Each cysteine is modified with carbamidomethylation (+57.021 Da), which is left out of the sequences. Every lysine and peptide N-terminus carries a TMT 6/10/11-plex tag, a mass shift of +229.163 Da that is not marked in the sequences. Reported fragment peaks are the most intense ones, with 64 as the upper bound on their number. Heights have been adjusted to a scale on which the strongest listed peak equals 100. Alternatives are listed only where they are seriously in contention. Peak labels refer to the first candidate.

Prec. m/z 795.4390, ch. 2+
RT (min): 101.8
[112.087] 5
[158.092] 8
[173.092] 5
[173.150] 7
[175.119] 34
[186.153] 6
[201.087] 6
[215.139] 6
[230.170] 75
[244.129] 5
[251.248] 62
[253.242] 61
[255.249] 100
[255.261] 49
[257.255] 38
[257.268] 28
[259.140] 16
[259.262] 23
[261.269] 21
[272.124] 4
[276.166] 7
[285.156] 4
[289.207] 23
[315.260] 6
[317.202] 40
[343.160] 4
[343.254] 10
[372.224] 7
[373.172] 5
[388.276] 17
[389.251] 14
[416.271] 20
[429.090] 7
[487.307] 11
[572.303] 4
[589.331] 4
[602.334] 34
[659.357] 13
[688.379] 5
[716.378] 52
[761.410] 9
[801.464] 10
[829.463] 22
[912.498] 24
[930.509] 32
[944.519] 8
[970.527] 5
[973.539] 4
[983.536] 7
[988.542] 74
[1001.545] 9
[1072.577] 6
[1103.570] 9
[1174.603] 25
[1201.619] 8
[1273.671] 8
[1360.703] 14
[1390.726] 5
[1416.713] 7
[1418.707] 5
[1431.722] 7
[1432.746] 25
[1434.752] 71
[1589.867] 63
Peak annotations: 230.170 is intact tag; 988.542 is y10+; 1589.867 is precursor+; 716.378 is b6+; 317.202 is b1+; 602.334 is b4+; 175.119 is y1+; 930.509 is b8+; 1174.603 is y12+; 912.498 is b8-H2O+; 289.207 is a1+; 829.463 is b7+; 416.271 is b2+; 388.276 is a2+; 259.140 is y2-NH3+; 389.251 is y3+; 659.357 is b5+; 487.307 is b3+; 801.464 is a7+; 1103.570 is y11+; 761.410 is y7+; 1001.545 is b9+; 1273.671 is y13+; 1201.619 is b11+; 158.092 is y1-NH3+; 276.166 is y2+; 372.224 is y3-NH3+; 983.536 is b9-H2O+; 1072.577 is b10+; 201.087 is internal AE; 215.139 is internal IT; 373.172 is internal TAAE; 688.379 is a6+; 244.129 is internal TAA; 970.527 is y10-H2O+; 173.092 is internal TA; 112.087 is Imm-R-NH3; 572.303 is y5-NH3+; 272.124 is internal AAE; 589.331 is y5+; 343.160 is internal VADG
Candidate: SVADGGITAAELTR, 99%
Modifications: only the fixed ones; Elemental formula: C64[13C]4H117N18[15N]O24; Explained intensity: 56%; Bond coverage: 13 of 13; Organism: Cyprinodon variegatus

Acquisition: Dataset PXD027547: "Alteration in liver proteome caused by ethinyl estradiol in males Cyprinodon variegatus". Biological source: Cyprinodon variegatus. Experimental condition: run type: fraction series; material: liver; sex: male; TMT mix: 5 ethinyl estradiol 100 ng/L pools and 5 solvent control (DMSO) pools; time: 7 days exposure. The digesting enzyme was trypsin. MS used: LTQ Orbitrap Elite.